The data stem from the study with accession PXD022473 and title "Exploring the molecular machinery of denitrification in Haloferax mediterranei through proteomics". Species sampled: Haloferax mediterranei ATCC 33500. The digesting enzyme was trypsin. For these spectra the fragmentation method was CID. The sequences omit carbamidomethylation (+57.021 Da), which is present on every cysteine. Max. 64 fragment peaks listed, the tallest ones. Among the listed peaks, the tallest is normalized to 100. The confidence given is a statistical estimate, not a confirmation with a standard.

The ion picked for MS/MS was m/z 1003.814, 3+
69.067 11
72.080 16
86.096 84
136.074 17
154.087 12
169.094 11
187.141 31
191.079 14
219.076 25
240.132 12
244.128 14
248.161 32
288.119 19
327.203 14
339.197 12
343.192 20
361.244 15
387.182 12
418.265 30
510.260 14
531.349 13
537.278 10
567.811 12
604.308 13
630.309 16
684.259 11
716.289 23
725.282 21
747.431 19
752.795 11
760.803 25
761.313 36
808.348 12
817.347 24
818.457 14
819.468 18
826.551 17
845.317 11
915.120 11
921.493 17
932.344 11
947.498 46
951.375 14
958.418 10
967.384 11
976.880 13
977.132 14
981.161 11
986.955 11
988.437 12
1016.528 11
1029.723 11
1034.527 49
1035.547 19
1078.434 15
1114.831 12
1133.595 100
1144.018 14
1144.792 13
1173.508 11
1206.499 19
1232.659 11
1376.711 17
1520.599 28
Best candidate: SMLSGEESEQGANEAIGSVVSEATDLGITK - near certain, 99%
Formula: C123H205N33O52S; Theoretical neutral mass: 3008.4132 Da; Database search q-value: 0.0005; Taxon: Haloferax mediterranei; Observed mass: 3008.420 Da
Fragment annotation:
* 1133.595 = y11+
* 86.096 = Imm-L/I
* 1034.527 = y10+
* 947.498 = y9+
* 248.161 = y2+
* 418.265 = y4+
* 1520.599 = b15+
* 219.076 = b2+
* 716.289 = b7-H2O+
* 288.119 = int(SEA)
* 747.431 = y7+
* 1206.499 = b12+
* 1376.711 = y14+
* 72.080 = Imm-V
* 1078.434 = b10+
* 361.244 = y3+
* 244.128 = int(GSV)
* 818.457 = y8+
* 531.349 = y5+
* 932.344 = b9-H2O+
* 1232.659 = y12+
* 1016.528 = y10-H2O+